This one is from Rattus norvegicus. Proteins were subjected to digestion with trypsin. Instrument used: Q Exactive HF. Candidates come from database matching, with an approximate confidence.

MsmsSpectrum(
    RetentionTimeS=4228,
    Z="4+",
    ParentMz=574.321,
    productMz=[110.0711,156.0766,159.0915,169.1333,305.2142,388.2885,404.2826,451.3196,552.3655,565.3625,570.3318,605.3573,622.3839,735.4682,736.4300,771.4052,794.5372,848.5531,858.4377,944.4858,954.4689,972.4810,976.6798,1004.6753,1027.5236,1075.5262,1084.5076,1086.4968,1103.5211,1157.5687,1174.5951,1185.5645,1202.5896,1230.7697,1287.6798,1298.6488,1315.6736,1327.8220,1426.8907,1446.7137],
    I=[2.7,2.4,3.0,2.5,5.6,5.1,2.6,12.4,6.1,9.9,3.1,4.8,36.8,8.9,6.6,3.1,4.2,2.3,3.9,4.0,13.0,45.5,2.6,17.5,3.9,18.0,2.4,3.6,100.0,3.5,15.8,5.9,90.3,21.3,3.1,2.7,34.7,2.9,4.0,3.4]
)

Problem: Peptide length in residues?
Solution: Number of residues: 15.

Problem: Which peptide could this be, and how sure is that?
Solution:
- [TMTpro]-QHSNSNMVIMLIGNK[TMTpro], probability 99%

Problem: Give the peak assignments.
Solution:
y1 +K[TMTpro]: 451.3196
y2 +N: 565.3625
y3 +G: 622.3839
y4 +I: 735.4682
y5 +L: 848.5531
b2 +[TMTpro]-QH: 570.3318
b4 +SN: 771.4052
b5 +S: 858.4377
b6 +N: 972.4810
b7 +M: 1103.5211
b8 +V: 1202.5896
b9 +I: 1315.6736
b10 +M: 1446.7137
y3-17: 605.3573
b6-18: 954.4689
b7-17: 1086.4968
b8-17: 1185.5645
b9-17: 1298.6488
a6: 944.4858
a7: 1075.5262
a8: 1174.5951
a9: 1287.6798
imm. H: 110.0711
intact tag: 305.2142

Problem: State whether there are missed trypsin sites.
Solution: The peptide contains none.

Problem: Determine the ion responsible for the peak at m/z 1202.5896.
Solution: m/z 1202.5896 is identified as b8, representing the first 8 residues (QHSNSNMV), charge 1+.

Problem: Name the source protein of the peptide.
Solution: Ras-related protein Rab-2A (Rab2a, P05712), residues 106 to 120; the same sequence is also encoded elsewhere (other genes: 1).